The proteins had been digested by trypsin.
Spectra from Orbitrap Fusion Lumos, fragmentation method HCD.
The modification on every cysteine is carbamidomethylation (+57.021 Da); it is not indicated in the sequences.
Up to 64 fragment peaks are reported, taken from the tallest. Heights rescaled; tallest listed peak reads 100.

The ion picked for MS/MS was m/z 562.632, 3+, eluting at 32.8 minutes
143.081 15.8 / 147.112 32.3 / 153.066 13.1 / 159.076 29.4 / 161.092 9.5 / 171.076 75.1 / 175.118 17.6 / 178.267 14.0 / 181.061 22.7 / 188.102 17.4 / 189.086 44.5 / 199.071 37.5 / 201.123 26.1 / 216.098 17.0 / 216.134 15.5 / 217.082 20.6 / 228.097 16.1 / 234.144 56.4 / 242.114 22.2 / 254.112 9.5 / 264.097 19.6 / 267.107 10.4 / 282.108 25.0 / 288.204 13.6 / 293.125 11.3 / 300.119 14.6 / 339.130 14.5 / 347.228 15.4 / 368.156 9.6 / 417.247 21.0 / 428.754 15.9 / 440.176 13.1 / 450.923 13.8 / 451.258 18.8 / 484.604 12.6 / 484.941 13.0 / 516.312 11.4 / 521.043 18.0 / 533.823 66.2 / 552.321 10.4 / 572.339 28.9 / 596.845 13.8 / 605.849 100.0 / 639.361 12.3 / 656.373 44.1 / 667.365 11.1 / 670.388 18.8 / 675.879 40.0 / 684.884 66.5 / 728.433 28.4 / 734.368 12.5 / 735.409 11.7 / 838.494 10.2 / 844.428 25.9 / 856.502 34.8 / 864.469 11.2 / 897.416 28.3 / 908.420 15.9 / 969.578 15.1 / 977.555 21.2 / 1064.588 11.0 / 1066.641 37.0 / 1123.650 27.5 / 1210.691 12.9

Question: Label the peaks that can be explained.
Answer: 147.112 = y1, 234.144 = y2, 347.228 = y3, 572.339 = y5, 728.433 = y6, 856.502 = y7, 428.754 = y7²⁺, 969.578 = y8, 1066.641 = y9, 533.823 = y9²⁺, 1123.650 = y10, 1210.691 = y11, 605.849 = y11²⁺, 656.373 = y12²⁺, 684.884 = y13²⁺, 735.409 = y14²⁺, 217.082 = b2, 216.134 = y2-H2O, 838.494 = y7-H2O, 596.845 = y11-H2O²⁺, 675.879 = y13-H2O²⁺, 199.071 = b2-H2O, 300.119 = b3-H2O, 189.086 = a2, 159.076 = internal TG, 201.123 = internal LS, 242.114 = internal SGP

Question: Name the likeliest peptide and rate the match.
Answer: ESTGTSGPLQRPQLSK, 99%

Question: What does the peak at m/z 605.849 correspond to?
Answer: m/z 605.849, ion y11²⁺, the last 11 residues (SGPLQRPQLSK), charge 2+.